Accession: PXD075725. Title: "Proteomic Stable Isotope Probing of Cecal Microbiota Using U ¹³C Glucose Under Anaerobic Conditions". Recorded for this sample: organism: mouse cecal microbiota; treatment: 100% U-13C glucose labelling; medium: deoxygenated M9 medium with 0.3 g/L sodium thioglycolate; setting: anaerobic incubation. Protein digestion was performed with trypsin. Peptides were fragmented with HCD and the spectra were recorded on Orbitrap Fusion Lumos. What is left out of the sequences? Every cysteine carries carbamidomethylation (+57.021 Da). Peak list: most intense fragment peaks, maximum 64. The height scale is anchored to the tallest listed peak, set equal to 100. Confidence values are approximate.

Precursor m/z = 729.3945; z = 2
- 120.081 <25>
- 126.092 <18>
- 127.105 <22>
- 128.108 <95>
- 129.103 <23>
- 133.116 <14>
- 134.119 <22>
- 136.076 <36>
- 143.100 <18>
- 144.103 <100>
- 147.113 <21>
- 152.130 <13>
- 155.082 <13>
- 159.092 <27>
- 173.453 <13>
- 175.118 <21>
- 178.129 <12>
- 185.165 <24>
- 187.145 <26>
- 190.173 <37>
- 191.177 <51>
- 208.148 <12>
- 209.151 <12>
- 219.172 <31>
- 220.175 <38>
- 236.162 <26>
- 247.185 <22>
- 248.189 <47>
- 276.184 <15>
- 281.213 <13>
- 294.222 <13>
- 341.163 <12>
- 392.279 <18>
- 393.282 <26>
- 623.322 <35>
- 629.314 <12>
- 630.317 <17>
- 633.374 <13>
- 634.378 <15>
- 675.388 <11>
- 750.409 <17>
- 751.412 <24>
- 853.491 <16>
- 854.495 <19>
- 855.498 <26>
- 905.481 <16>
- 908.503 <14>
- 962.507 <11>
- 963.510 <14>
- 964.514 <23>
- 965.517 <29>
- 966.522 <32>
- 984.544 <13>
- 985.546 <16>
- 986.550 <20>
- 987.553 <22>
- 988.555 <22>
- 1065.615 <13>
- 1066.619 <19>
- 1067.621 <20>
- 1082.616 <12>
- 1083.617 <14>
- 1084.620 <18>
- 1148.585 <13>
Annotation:
y1-H2O	129.103
y1	147.113
imm. W	159.092
a2	185.165
y11^2	623.322
y6	675.388
y8	905.481
y10	1148.585
Suggested sequence: VIPGWTEGVQLMK
Estimated probability: 0.90
Could also be: -
Chemical formula: C67H108N16O18S; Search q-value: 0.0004; Observed mass: 1456.774 Da; Residues the ladder does not order: V1-I2, G4-W5, T6-E7, G8-M12